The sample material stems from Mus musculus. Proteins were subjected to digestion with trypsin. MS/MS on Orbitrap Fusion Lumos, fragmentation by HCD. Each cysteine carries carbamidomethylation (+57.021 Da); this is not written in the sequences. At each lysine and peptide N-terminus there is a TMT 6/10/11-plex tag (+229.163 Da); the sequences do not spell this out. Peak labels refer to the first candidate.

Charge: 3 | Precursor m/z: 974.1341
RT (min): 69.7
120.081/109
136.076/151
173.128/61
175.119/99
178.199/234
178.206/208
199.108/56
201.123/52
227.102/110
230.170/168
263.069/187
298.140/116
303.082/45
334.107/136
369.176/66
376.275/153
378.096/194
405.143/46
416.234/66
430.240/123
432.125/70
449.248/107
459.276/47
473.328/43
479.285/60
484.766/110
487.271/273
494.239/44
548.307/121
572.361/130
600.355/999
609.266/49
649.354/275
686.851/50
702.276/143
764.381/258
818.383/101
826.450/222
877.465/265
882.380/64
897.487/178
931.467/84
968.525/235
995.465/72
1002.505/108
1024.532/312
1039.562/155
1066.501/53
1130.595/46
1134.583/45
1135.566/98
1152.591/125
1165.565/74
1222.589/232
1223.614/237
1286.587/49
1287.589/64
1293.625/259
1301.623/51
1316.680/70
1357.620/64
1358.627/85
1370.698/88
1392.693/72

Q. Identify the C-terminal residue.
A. Arginine [R].

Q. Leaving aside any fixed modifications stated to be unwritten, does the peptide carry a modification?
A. Yes. The peptide carries the following: oxidation on M10 and oxidation on M22.

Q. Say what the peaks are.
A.
* 175.119 = y1
* 494.239 = y4
* 609.266 = y5
* 882.380 = y7
* 995.465 = y8
* 1066.501 = y9
* 1286.587 = y11
* 1357.620 = y12
* 416.234 = b2
* 487.271 = b3
* 600.355 = b4
* 826.450 = b6
* 897.487 = b7
* 968.525 = b8
* 1039.562 = b9
* 1301.623 = b11
* 430.240 = y4-64
* 818.383 = y7-64
* 931.467 = y8-64
* 1002.505 = y9-64
* 1165.565 = y10-64
* 1222.589 = y11-64
* 1293.625 = y12-64
* 1392.693 = y13-64
* 459.276 = a3
* 572.361 = a4
* 298.140 = PEA internal
* 334.107 = AM(ox)D internal
* 369.176 = PEAA internal
* 405.143 = AAM(ox)D internal
* 136.076 = imm. Y
* 230.170 = whole tag
* 1287.589 = y11 M+1
* 1358.627 = y12 M+1

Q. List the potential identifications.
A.
1) GEAIPEAAAM(ox)DYVAGYALCLDM(ox)TAR (very strong, 99%)

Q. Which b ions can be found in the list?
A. b2, b3, b4, b6, b7, b8, b9 and b11.

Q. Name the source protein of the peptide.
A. Oxaloacetate tautomerase FAHD1, mitochondrial (Fahd1, Q8R0F8), residues 79 to 103.

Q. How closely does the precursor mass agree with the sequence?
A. +5.1 ppm, based on a calculated m/z of 974.1291.

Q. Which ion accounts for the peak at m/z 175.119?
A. It is y1 at m/z 175.119: the last residue (R), charge 1+.